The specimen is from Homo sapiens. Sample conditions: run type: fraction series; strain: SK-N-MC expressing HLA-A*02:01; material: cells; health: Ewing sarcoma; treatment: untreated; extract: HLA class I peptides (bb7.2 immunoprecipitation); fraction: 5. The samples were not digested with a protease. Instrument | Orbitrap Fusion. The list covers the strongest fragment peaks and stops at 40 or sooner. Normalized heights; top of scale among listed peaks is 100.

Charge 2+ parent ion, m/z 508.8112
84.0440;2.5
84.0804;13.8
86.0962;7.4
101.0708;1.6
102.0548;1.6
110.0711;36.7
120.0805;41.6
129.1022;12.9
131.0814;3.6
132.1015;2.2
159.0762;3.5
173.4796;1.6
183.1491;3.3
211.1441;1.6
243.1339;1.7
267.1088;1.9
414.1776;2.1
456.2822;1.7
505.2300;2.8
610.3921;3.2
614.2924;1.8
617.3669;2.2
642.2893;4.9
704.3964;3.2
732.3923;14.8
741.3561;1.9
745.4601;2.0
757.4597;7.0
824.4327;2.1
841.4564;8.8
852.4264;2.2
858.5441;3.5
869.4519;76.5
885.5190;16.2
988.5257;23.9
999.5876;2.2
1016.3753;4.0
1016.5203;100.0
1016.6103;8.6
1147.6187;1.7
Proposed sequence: SALKPLFQL, near certain, 99%
PTMs: none; Chemical formula: C49H81N11O12; Monoisotopic mass: 1015.6066 Da; Precursor error: +1.2 ppm; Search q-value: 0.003; Protein match: Conserved oligomeric Golgi complex subunit 2 (COG2, Q14746); Protein's organism: Homo sapiens; Neutral mass: 1015.608 Da
Identified fragments:
84.0440;2.5 (imm Q-NH3)
84.0804;13.8 (imm K-NH3)
86.0962;7.4 (imm L/I)
101.0708;1.6 (imm Q)
102.0548;1.6 (n/a)
110.0711;36.7 (n/a)
120.0805;41.6 (imm F)
129.1022;12.9 (n/a)
131.0814;3.6 (a2)
132.1015;2.2 (y1)
159.0762;3.5 (b2)
173.4796;1.6 (n/a)
183.1491;3.3 (n/a)
211.1441;1.6 (n/a)
243.1339;1.7 (y2-NH3)
267.1088;1.9 (n/a)
414.1776;2.1 (n/a)
456.2822;1.7 (n/a)
505.2300;2.8 (n/a)
610.3921;3.2 (b6)
614.2924;1.8 (n/a)
617.3669;2.2 (y5)
642.2893;4.9 (n/a)
704.3964;3.2 (n/a)
732.3923;14.8 (n/a)
741.3561;1.9 (n/a)
745.4601;2.0 (y6)
757.4597;7.0 (b7)
824.4327;2.1 (n/a)
841.4564;8.8 (n/a)
852.4264;2.2 (n/a)
858.5441;3.5 (y7)
869.4519;76.5 (n/a)
885.5190;16.2 (b8)
988.5257;23.9 (n/a)
999.5876;2.2 (n/a)
1016.3753;4.0 (n/a)
1016.5203;100.0 (n/a)
1016.6103;8.6 (precursor)
1147.6187;1.7 (n/a)